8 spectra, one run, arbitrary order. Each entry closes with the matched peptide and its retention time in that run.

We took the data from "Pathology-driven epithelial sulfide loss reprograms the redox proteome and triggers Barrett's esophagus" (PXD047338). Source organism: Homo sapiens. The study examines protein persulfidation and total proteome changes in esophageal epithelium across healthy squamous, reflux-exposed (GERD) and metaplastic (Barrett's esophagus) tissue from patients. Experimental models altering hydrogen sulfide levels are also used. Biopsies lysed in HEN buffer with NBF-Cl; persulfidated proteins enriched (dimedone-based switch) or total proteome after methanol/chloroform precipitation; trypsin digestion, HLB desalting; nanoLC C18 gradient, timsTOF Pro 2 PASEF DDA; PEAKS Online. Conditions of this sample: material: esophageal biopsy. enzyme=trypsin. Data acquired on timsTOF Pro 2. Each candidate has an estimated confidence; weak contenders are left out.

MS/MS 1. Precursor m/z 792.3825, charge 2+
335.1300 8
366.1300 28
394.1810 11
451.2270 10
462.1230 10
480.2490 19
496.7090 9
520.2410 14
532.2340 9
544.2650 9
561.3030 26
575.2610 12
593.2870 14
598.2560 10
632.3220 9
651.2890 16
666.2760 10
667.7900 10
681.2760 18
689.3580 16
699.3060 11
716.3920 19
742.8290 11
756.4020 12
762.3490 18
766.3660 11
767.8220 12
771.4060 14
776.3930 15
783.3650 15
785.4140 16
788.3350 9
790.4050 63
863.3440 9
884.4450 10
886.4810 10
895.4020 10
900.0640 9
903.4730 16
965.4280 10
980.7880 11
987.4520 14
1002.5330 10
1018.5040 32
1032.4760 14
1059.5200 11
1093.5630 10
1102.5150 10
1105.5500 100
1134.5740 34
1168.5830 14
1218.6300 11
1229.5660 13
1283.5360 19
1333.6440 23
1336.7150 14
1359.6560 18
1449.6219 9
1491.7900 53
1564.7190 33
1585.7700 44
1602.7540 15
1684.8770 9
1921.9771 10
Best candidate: SYDLSDITQADLSR [0.99]
Fragment ions:
y5	561.30
y6	689.36
y7	790.41
y9	1018.50
y10	1105.55
y11	1218.63
y12	1333.64
b3	366.13
b6	681.28
b8	895.40
y5-NH3	544.27
parent-H2O++	783.37
Eluted at 76.5 min

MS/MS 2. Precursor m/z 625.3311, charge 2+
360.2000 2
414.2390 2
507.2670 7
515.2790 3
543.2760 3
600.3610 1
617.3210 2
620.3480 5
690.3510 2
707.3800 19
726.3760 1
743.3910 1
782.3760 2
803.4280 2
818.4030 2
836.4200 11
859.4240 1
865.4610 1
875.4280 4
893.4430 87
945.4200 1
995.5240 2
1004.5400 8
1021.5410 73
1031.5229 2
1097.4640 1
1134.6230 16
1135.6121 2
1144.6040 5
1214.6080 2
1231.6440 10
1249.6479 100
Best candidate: DIKGESLFQGR [0.99]
Fragment ions:
y3	360.20
y4	507.27
y5	620.35
y6	707.38
y7	836.42
y8	893.44
y9	1021.54
y10	1134.62
b4	414.24
b5	543.28
b7	743.39
y6-NH3	690.35
y7-H2O	818.40
y8-H2O	875.43
a5	515.28
parent	1249.65
Eluted at 48.4 min

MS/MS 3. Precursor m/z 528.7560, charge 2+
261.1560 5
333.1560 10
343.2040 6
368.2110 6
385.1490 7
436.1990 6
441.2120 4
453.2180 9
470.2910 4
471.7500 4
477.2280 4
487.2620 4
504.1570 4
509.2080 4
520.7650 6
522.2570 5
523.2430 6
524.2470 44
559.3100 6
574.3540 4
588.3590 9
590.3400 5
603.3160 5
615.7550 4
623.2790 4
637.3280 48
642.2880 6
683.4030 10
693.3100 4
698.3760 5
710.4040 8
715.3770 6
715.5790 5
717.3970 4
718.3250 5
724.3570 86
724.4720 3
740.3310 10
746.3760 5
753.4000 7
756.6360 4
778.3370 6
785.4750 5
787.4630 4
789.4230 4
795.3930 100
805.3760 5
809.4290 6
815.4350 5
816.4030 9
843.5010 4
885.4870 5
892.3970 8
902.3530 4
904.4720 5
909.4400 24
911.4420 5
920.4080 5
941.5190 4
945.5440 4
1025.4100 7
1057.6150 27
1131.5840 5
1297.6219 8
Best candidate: FNASIAYDR [0.99]
Fragment ions:
y3	453.22
y4	524.25
y5	637.33
y6	724.36
y7	795.39
y8	909.44
b3	333.16
Eluted at 44.8 min

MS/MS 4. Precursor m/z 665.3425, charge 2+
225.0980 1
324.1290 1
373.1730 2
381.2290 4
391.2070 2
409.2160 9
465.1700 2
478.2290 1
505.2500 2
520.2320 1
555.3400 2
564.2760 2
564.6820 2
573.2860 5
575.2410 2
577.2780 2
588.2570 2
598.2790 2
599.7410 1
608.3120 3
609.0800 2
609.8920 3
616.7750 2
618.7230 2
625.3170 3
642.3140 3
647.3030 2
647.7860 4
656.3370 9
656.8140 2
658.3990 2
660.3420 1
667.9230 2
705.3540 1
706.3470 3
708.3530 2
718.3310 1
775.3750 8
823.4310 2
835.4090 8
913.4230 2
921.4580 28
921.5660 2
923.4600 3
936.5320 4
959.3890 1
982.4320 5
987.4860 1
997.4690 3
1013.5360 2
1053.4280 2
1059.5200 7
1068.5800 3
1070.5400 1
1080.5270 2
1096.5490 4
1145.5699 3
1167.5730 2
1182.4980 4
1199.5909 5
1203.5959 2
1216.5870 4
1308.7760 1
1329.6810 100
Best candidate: IASHPAEQYVSK [0.99]
Fragment ions:
y8	921.46
y10	1145.57
y10++	573.29
y11	1216.59
b4	409.22
b7	706.35
b9	997.47
b10	1096.55
y10-H2O++	564.28
b4-H2O	391.21
parent-H2O++	656.34
parent-NH3++	656.81
int QYVS	478.23
Eluted at 21.2 min

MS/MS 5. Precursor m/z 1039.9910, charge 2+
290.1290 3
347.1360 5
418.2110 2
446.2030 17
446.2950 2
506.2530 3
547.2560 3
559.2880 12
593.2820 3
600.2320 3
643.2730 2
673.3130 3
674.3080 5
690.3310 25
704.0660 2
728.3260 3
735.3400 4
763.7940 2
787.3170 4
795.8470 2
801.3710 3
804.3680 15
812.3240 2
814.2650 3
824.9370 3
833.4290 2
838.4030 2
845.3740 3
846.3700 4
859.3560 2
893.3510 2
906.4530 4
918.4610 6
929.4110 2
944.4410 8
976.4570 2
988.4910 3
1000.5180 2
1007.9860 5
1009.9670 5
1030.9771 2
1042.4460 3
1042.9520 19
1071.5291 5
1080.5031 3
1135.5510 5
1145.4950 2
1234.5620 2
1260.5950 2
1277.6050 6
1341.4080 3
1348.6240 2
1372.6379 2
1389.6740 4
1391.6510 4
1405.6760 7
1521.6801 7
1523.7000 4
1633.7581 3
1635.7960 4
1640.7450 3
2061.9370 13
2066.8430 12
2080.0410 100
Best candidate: GAM[Oxidation]AVIDGNVM[Oxidation]AINPSEETK [0.99]
Fragment ions:
y4	506.25
y5	593.28
y6	690.33
y7	804.37
y9	988.49
y10	1135.55
y12	1348.62
y13	1405.68
y15	1633.76
b4	347.14
b5	446.20
b6	559.29
b7	674.31
b9	845.37
b10	944.44
b14	1389.67
y6-NH3	673.31
y10-CH4SO	1071.53
b12-NH3	1145.50
b14-NH3	1372.64
a5	418.21
parent-CH4SO++	1007.99
parent-H2O++	1030.98
Eluted at 62.6 min

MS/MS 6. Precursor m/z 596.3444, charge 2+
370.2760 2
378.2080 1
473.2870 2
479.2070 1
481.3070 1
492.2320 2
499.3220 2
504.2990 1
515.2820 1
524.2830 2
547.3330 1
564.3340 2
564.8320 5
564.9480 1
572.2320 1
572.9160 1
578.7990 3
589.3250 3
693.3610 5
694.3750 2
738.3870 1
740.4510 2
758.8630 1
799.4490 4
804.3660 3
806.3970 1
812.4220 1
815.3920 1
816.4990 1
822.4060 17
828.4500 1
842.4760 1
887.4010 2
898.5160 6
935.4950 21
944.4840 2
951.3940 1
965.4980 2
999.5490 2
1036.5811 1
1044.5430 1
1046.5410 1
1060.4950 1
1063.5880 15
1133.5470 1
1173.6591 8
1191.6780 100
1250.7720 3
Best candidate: KKLEQLYNR [0.99]
Fragment ions:
y5	693.36
y6	822.41
y7	935.50
y8	1063.59
b3	370.28
b4	499.32
b4-H2O	481.31
b8-H2O	999.55
parent	1191.68
Eluted at 18.8 min

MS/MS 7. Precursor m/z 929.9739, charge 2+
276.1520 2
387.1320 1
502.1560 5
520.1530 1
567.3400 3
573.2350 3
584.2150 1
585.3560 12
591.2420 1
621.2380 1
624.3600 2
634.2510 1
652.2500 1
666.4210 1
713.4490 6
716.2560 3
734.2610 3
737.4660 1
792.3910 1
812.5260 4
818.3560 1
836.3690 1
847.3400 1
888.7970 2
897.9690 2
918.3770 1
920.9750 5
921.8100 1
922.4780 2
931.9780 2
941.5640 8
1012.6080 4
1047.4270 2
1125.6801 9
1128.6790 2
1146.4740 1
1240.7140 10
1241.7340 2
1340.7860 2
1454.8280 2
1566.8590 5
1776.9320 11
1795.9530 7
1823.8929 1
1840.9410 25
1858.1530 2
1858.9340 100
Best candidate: EM[Oxidation]QDVDLAEVKPLVEK [0.99]
Fragment ions:
y2	276.15
y5	585.36
y6	713.45
y7	812.53
y8	941.56
y9	1012.61
y10	1125.68
y11	1240.71
y13	1454.83
b6	734.26
b7	847.34
b8	918.38
b9	1047.43
b10	1146.47
b14++	792.39
y5-H2O	567.34
b3-H2O	387.13
b4-H2O	502.16
b6-H2O	716.26
parent-CH4SO++	897.97
parent-H2O++	920.98
parent	1858.93
Eluted at 69.2 min

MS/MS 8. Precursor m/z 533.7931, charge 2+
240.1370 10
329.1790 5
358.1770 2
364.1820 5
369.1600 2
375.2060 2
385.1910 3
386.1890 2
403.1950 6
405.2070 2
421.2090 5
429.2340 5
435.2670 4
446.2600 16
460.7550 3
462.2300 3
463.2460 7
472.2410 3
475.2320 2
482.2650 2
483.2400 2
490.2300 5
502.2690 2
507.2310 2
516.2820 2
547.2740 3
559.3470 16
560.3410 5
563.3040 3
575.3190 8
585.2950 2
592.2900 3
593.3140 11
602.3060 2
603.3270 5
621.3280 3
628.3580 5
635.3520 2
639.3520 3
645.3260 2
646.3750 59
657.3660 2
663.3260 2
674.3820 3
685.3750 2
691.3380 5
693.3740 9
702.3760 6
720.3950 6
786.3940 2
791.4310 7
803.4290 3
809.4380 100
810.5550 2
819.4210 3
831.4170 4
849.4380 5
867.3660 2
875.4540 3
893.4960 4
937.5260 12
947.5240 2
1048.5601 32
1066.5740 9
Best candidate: EKYSLVEAK [0.99]
Fragment ions:
y4	446.26
y5	559.35
y6	646.38
y7	809.44
y8	937.53
b3	421.21
b5	621.33
b6	720.40
b7	849.44
y3-H2O	329.18
y4-NH3	429.23
y6-H2O	628.36
y7-H2O	791.43
y8-NH3++	460.76
b2-H2O	240.14
b3-H2O	403.20
b4-H2O	490.23
b6-H2O	702.38
b7-H2O	831.42
parent	1066.57
Eluted at 26.1 min